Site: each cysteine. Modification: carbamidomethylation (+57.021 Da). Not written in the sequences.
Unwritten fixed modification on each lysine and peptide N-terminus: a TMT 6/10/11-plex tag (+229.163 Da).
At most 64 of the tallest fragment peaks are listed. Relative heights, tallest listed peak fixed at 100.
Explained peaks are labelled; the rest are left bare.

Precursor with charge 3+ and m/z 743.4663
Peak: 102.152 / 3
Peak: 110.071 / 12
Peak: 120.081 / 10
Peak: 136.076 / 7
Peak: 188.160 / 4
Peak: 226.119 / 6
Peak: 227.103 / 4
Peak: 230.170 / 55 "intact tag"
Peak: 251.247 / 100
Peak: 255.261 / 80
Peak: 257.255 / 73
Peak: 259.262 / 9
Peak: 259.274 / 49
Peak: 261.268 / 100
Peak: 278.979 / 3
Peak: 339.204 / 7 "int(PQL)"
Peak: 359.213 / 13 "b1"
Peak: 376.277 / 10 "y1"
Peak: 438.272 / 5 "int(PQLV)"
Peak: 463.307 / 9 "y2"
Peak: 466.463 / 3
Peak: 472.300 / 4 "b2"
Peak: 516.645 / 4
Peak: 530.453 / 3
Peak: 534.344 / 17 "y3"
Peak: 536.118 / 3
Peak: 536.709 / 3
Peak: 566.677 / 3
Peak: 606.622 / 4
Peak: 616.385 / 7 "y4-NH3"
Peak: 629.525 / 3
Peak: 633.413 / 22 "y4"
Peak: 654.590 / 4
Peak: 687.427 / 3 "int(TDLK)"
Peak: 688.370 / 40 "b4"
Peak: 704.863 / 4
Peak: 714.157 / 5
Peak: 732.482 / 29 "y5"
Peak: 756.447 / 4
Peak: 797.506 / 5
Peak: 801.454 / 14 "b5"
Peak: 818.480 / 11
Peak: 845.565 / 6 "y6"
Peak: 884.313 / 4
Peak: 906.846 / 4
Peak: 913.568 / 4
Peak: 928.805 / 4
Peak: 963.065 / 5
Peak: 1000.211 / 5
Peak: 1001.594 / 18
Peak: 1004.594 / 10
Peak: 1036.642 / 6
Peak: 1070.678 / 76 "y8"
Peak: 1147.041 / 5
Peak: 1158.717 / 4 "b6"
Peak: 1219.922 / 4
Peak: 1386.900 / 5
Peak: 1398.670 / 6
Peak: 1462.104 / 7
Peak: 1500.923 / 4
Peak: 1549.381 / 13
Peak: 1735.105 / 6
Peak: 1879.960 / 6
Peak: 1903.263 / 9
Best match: ELTDLKPQLVVASK
Est. probability: 0.99
Other contenders: -
Molecular formula: C93[13C]12H181N20[15N]3O28 | Precursor error: +0.5 ppm | Intensity explained: 34% | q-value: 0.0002 | Species: Mytilus galloprovincialis | Order not fixed by the main ion series: T3-D4, P7-Q8

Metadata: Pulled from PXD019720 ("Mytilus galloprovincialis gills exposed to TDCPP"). The sample comes from Mytilus galloprovincialis. Conditions of this sample: run type: fraction series; material: gills; mixed conditions: control, solvent control (acetone) and TDCPP 10 µg/L at 7 and 28 days; extract: high pH reversed-phase peptide fraction; fraction: fraction 7. The proteins underwent trypsin digestion. Acquisition was done on LTQ Orbitrap Elite.